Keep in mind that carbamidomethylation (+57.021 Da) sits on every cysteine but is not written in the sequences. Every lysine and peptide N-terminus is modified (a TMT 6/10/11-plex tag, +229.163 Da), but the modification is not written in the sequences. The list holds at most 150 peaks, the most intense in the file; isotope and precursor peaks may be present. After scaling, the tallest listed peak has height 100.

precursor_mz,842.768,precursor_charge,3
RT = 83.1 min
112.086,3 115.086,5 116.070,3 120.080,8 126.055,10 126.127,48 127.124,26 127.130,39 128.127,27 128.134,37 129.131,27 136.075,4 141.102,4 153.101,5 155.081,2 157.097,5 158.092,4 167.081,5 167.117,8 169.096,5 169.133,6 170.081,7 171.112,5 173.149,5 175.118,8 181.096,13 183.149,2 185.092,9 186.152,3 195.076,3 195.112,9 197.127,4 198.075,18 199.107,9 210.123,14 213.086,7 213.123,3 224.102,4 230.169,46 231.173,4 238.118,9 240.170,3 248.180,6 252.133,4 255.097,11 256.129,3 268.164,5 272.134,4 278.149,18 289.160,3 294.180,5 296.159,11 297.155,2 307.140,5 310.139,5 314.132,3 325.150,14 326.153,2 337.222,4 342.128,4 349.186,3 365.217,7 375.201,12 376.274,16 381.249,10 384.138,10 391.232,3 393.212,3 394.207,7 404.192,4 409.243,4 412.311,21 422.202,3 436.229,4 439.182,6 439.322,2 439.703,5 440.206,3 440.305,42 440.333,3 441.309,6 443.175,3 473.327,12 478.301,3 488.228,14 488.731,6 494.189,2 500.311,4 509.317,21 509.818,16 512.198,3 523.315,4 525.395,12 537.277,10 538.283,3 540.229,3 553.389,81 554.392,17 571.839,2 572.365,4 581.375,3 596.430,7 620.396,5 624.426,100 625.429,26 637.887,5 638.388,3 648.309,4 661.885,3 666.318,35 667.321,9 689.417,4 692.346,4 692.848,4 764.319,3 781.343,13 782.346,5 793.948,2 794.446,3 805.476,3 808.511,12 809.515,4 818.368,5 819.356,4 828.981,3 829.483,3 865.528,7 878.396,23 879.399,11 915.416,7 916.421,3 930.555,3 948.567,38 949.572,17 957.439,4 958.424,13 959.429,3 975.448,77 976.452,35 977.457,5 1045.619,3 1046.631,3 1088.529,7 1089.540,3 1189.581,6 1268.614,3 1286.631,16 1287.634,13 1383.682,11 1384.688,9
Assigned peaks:
y1+ 175.118
y3+ 289.160
y4+ 436.229
y5+ 537.277
y6+ 666.318
y7+ 781.343
y8+ 878.396
y8++ 439.703
y9+ 975.448
y9++ 488.228
y10+ 1088.529
y11+ 1189.581
y12+ 1286.631
y13+ 1383.682
y13++ 692.346
b2+ 440.305
b3+ 553.389
b4+ 624.426
b6+ 808.511
b7+ 865.528
y1-NH3+ 158.092
y3-NH3+ 272.134
y6-H2O+ 648.309
y6-NH3++ 325.150
y7-NH3+ 764.319
y9-H2O+ 957.439
y9-NH3+ 958.424
y12-H2O+ 1268.614
b8-H3PO4+ 948.567
b9-H3PO4+ 1045.619
a2+ 412.311
a3+ 525.395
a4+ 596.430
int. AP-CO 141.102
int. PS-CO 157.097
int. PS-H2O 167.081
int. PP-CO 167.117
int. AP 169.096
int. PT-CO 171.112
int. PT-H2O 181.096
int. PS 185.092
int. PP 195.112
int. PT 199.107
int. PD 213.086
int. APS-H2O 238.118
int. APS 256.129
int. PPT-H2O 278.149
int. PPT 296.159
int. PPD 310.139
int. PDE 342.128
int. PPPT 393.212
int. PPTI 409.243
int. PPDE 439.182
int. PDET 443.175
int. PPDET 540.229
imm(R-NH3) 112.086
imm(F) 120.080
intact tag 230.169
reporter ion 126.127
reporter ion 127.124
reporter ion 127.130
reporter ion 128.127
reporter ion 128.134
reporter ion 129.131
intact tag M+1 231.173
y8++ M+1 440.206
b2+ M+1 441.309
y9++ M+1 488.731
y5+ M+1 538.283
b3+ M+1 554.392
b4+ M+1 625.429
y6+ M+1 667.321
y13++ M+1 692.848
y7+ M+1 782.346
b6+ M+1 809.515
y8+ M+1 879.399
b8-H3PO4+ M+1 949.572
y9-NH3+ M+1 959.429
y9+ M+1 976.452
y9+ M+2 977.457
b9-H3PO4+ M+1 1046.631
y10+ M+1 1089.540
y12+ M+1 1287.634
y13+ M+1 1384.688
Top hit: PILAPSGT[Phospho]PPPTIPPDETFGGR, confident
PTMs: phosphorylation on T8
Formula: C109[13C]4H178N26[15N]O36P
Explained intensity: 77%
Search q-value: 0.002
From protein: Proline-, glutamic acid- and leucine-rich protein 1 (PELP1, Q8IZL8)
Protein positions: 738-759
Organism: Homo sapiens
Neutral mass: 2525.282 Da
Cleavage: one end was not made by the enzyme
Order taken from the database: P1-I2, P5-S6, T8-P9

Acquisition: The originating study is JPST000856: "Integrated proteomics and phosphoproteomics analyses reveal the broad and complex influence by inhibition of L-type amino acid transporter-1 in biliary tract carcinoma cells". Sample: Homo sapiens. The sample: strain: HuCCT1; material: biliary tract cancer cells; extract: IMAC phosphopeptide enrichment. Peptides were generated by digestion with trypsin. Recorded on Q Exactive.